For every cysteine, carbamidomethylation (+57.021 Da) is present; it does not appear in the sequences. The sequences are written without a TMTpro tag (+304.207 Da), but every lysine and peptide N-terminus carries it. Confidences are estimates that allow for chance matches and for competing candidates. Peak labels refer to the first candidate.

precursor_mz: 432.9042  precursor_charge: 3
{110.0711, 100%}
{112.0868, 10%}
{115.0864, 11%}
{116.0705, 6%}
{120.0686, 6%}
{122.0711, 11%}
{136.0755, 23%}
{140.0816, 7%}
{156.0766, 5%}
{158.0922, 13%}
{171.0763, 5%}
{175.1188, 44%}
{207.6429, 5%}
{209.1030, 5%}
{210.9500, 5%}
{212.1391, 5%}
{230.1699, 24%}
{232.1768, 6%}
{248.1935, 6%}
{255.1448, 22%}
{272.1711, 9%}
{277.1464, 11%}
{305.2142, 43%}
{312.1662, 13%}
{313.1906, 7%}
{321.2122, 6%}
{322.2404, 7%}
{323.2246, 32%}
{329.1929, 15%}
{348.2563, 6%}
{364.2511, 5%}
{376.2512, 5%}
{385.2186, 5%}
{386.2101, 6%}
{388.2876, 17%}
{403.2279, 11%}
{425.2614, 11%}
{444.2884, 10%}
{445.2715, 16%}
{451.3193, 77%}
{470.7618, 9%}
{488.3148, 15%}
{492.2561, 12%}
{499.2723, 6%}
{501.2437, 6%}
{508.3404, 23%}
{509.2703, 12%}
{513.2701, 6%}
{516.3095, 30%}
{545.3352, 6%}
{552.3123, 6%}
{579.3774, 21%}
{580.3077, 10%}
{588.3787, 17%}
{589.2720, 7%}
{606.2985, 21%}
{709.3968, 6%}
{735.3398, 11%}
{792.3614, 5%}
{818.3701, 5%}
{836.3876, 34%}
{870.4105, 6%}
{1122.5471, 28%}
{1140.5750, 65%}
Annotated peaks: 112.0868 imm. R-NH3 | 136.0755 imm. Y | 158.0922 y1-NH3+ | 175.1188 y1+ | 255.1448 y2-NH3+ | 272.1711 y2+ | 305.2142 whole tag | 312.1662 y3-NH3+ | 329.1929 y3+ | 403.2279 b4++ | 492.2561 y4+ | 513.2701 b6++ | 545.3352 b2-NH3+ | 589.2720 y5-NH3+ | 606.2985 y5+ | 735.3398 y6+ | 836.3876 y7+
Proposed peptides:
1. RTENYGPR | firm
Calculated monoisotopic mass: 1295.6907 Da
Explained intensity: 30%
Bond coverage: 7 of 7
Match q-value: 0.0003
Protein: Intracellular hyaluronan-binding protein 4 (Habp4, Q9JKS5)
Taxon: Mus musculus
Residues whose order the peaks leave open: none

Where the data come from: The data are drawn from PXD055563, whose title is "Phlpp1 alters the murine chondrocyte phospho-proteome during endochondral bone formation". The sample was prepared from Mus musculus. Conditions of this sample: material: chondrocytes; extract: total protein (unenriched); fraction: 06. Proteolysis was carried out with trypsin. Recorded on Orbitrap Fusion Lumos.